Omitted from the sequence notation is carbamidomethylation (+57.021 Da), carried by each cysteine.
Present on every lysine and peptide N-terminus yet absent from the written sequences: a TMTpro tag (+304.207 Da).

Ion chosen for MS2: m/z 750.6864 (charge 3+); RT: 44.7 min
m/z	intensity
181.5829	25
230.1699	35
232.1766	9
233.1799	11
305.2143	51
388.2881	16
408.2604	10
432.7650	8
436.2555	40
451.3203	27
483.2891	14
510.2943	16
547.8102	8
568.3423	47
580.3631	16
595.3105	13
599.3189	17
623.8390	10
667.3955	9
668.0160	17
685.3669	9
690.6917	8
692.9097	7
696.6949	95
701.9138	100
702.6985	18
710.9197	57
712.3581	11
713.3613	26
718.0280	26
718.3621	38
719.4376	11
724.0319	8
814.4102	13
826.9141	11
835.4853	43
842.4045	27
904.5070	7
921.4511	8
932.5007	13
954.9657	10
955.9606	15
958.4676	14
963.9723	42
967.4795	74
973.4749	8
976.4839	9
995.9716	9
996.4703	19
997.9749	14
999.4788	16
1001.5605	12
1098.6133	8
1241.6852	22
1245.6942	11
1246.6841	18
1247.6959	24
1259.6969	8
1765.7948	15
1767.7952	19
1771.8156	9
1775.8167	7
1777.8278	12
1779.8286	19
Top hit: MYNEM(ox)S(ph)ETQREK
Confidence in the match: 0.99
Mods: oxidation on M5 and phosphorylation on S6
Calculated mass: 2249.0355 Da
Mass error: +0.8 ppm
Protein's organism: Plasmodium falciparum
Observed mass: 2249.037 Da
Fragment ions: y1 at 451.32 | y2 at 580.36 | y4^2 at 432.77 | y5^2 at 483.29 | y6^2 at 547.81 | b1 at 436.26 | b2 at 599.32 | b3 at 713.36 | b4 at 842.40 | y3-NH3 at 719.44 | a1 at 408.26 | a3 at 685.37 | a4 at 814.41 | precursor-H3PO4^3 at 718.03 | tag ion at 305.21 | precursor-H3PO4^3 iso1 at 718.36

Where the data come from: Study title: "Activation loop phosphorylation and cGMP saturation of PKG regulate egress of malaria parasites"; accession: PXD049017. This one is from Plasmodium falciparum 3D7. The sample: strain: 3D7; material: schizonts; treatment: compound 2 for 2 h then washout for 15 min; extract: phosphopeptides (SMOAC TiO2 and Fe-NTA), high pH reversed-phase fraction; tmt mix: PKG-GFP control, pkg T695A and pkg T695E lines (rapamycin treated), 3 biological x 2 technical replicates; fraction: 4. Protein cleavage by trypsin. Fragmentation by HCD; spectra measured on Orbitrap Eclipse.